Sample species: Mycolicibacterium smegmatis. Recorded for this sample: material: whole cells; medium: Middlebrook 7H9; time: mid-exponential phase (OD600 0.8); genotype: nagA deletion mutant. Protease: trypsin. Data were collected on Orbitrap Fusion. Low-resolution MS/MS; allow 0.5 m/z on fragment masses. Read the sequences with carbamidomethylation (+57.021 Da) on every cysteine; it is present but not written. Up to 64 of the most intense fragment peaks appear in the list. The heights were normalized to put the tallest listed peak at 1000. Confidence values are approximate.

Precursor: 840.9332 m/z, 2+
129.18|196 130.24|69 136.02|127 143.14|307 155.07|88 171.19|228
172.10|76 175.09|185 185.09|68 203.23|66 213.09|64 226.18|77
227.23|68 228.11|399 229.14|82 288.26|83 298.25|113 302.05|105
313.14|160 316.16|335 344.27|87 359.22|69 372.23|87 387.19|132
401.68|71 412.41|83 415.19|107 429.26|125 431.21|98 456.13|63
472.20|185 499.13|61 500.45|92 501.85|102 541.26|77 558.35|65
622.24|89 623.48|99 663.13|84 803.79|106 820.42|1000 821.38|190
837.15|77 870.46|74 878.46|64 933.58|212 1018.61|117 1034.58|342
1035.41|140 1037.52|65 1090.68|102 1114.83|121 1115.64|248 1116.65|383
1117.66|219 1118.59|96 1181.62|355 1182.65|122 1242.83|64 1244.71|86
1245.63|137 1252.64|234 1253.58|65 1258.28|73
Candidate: SDILAFTLPGFATGDR (high)
Chemical formula: C76H117N19O24; Monoisotopic mass: 1679.8519 Da; Intensity explained: 43%; Backbone bonds with an ion: 7 of 15; Organism: Mycolicibacterium smegmatis; Stretches of unproven order: S1-D2, P9-R16
Labelled peaks:
  175.09 a2 or y1
  185.09 b2-H2O
  203.23 b2
  288.26 a3
  298.25 b3-H2O
  316.16 b3
  401.68 y8-H2O^2+
  429.26 b4
  431.21 y4-NH3
  472.20 a5
  820.42 y8
  821.38 y8 M+1
  933.58 y9
  1034.58 y10
  1035.41 y10 M+1
  1181.62 y11
  1182.65 y11 M+1
  1252.64 y12
  1253.58 y12 M+1